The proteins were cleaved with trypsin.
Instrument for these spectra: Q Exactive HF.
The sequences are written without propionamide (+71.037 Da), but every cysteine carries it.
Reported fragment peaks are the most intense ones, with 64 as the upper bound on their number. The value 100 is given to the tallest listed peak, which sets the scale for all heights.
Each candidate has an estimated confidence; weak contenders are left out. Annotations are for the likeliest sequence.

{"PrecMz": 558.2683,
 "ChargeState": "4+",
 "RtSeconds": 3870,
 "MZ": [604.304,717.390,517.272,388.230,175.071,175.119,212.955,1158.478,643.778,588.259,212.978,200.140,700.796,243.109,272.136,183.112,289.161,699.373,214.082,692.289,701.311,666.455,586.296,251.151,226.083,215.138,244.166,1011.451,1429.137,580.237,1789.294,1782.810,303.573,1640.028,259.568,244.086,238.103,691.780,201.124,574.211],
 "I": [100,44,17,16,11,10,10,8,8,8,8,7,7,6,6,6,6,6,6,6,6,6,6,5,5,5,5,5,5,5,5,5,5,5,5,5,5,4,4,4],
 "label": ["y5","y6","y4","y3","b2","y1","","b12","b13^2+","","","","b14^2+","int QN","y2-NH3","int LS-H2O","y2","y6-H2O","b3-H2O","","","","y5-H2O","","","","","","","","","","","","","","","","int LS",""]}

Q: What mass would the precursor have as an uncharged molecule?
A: The expression (m/z − 1.00728) × 4 evaluates to 2229.044 Da.

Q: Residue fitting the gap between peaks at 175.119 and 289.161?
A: It works out to 114.042, which fits asparagine (N) (residue mass 114.043).

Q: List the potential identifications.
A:
1. SSGGGEDVHQGFQNLLSEVNR: 99%

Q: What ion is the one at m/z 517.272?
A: The signal at m/z 517.272 corresponds to y4, namely the last 4 residues (EVNR), charge 1+.

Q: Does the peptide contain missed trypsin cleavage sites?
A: There are none.